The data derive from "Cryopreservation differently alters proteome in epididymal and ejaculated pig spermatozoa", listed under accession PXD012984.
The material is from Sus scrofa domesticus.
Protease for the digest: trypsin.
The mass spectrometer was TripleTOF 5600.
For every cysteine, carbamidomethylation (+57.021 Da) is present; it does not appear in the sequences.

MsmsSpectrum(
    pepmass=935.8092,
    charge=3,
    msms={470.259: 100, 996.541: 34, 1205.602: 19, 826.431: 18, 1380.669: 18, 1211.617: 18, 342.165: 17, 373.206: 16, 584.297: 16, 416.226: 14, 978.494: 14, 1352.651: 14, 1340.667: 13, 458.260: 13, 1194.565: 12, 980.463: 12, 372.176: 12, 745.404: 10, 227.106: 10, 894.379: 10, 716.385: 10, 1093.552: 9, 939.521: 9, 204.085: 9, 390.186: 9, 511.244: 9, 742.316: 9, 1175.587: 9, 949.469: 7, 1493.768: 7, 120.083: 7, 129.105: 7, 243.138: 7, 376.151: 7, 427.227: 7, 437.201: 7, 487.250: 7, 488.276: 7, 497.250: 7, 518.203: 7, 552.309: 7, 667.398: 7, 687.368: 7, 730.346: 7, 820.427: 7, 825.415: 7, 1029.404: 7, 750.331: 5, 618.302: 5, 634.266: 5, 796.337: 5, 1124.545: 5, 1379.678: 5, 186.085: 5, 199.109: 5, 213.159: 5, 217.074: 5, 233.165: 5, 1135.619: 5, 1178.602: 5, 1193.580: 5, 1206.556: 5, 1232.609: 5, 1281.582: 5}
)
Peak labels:
  373.206 y3
  470.259 y4
  584.297 y5
  826.431 y7
  939.521 y8
  996.541 y9
  1211.617 y11
  1340.667 y12
  213.159 b2
  730.346 b6
  1205.602 b10
  1352.651 b11
  186.085 internal-QG
  518.203 internal-NCDK
  120.083 immonium F
Interpretation: IVNCDKFTQVFLESQGIELNPPEK
Reliability: 99%
Runners-up: none
Modifications: only the fixed ones
Precursor error: +0.1 ppm
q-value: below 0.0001
Measured neutral mass: 2804.406 Da
Stretches of unproven order: I1-V2, N3-K6, F7-V10, S14-Q15, E18-L19, P22-K24